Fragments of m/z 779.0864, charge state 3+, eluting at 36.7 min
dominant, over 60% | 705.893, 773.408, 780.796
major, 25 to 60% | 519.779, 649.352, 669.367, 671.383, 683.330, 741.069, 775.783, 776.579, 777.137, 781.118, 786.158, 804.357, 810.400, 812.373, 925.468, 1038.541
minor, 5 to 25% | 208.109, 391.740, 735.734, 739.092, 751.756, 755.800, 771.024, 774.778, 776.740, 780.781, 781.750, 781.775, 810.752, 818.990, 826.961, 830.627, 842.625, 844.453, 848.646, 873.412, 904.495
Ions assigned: y5 (683.33); y6 (812.37); y7 (925.47); y8 (1038.54); y8^2+ (519.78); b6 (669.37); b11^2+ (649.35); b12^2+ (705.89); b14^2+ (826.96); precursor-NH3^3+ (773.41)
Proposed sequence: [Acetyl]-AALTRNPQFQKLLEWHRAN (good)
Modifications: acetylation on the N-terminus; Chemical formula: C105H163N33O28; Theoretical neutral mass: 2334.2345 Da; Matched intensity: 34%; Backbone bonds with an ion: 5 of 18; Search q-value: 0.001; Neutral mass: 2334.237 Da; Stretches of unproven order: A1-N6, P7-K11, W15-N19

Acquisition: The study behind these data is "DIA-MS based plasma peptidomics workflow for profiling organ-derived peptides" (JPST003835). The sample is from Mus musculus. Note that the peptides were measured with no protease digestion. MS instrument: timsTOF HT.